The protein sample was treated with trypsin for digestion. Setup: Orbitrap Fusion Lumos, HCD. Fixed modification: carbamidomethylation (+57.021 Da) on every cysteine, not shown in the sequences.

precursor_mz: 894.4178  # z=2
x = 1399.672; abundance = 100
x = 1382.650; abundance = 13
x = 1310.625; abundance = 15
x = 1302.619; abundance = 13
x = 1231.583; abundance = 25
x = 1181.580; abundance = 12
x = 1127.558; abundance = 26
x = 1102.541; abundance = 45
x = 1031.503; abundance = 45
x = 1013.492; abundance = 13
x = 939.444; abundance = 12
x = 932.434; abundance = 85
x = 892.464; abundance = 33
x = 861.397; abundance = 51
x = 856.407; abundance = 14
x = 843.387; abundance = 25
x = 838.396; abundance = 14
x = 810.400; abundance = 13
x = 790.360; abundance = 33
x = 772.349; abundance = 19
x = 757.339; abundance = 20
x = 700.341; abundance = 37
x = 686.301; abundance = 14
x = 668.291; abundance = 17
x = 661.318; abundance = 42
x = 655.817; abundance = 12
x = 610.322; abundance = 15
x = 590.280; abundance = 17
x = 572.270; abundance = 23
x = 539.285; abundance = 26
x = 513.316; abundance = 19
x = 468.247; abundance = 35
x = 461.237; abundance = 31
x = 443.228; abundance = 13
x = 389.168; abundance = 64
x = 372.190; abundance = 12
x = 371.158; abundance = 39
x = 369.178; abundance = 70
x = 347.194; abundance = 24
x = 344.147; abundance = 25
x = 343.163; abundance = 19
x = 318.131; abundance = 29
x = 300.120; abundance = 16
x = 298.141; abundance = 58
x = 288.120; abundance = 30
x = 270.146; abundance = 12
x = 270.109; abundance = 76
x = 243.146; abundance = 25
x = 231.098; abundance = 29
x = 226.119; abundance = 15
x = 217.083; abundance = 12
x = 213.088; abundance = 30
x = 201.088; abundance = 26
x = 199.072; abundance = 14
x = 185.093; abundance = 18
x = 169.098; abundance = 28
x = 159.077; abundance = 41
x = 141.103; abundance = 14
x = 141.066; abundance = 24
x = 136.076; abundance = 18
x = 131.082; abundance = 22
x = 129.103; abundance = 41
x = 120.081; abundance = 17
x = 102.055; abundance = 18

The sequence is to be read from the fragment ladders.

The uncharged mass of the precursor at m/z 894.4178 (2+) is 1786.821 Da.

y series | from C-terminus | start H2O + H+ (19.018):
y 347.194: +328.176 = an open gap
y 461.237: +114.043 = N
y 590.280: +129.043 = E
y 661.318: +71.038 = A
y 790.360: +129.042 = E
y 861.397: +71.037 = A
y 932.434: +71.037 = A
y 1031.503: +99.069 = V
y 1102.541: +71.038 = A
y 1231.583: +129.042 = E
y 1302.619: +71.036 = A
y 1399.672: +97.053 = P
How far from the last y ion to MH+? 388.16 = an open gap

With a proton (1.007) as the starting point, the b ladder from the N-terminus reads:
b2 159.077: +158.070 = a gap that may be A + S, or G + T (this step gives no order)
b3 288.120: +129.043 = E
b4 389.168: +101.048 = T
b 686.301: +297.133 = an open gap
b 757.339: +71.038 = A
b 856.407: +99.068 = V

These steps get as far as <gap 158.070>ETPAEAVAAEAEN<gap 328.176>, leaving the gaps open.

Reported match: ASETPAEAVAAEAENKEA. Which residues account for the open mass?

AS accounts for the 158.070 gap (calc. 158.069).
KEA accounts for the 328.176 gap (calc. 328.175).
Its calculated mass is 1786.822 Da, and the precursor gives 1786.821.

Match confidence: 99%
Peak labels:
1399.67  y14
932.43  y9
270.11  b3-H2O
369.18  internal PAEA
389.17  b4
298.14  internal PAE
861.40  y8
1102.54  y11
1031.50  y10
661.32  y6
159.08  b2
371.16  b4-H2O
700.34  y14++
468.25  internal PAEAV
790.36  y7
461.24  y4
213.09  internal ET-H2O
288.12  b3
318.13  internal SET
231.10  internal ET
169.10  internal PA
201.09  y2-H2O
539.29  internal PAEAVA
243.15  internal NK
1231.58  y12
843.39  y8-H2O
347.19  y3
141.07  b2-H2O
572.27  y5-H2O
131.08  a2
757.34  b8
343.16  internal AAEA
772.35  y7-H2O
102.06  E immonium
668.29  b7-H2O
590.28  y5
300.12  internal SET-H2O
686.30  b7
856.41  b9
838.40  b9-H2O
199.07  internal SE-H2O
141.10  internal PA-CO
1302.62  y13
1382.65  y14-NH3
1013.49  y10-H2O
443.23  y4-H2O
217.08  internal SE
270.15  internal TPA
372.19  internal ENK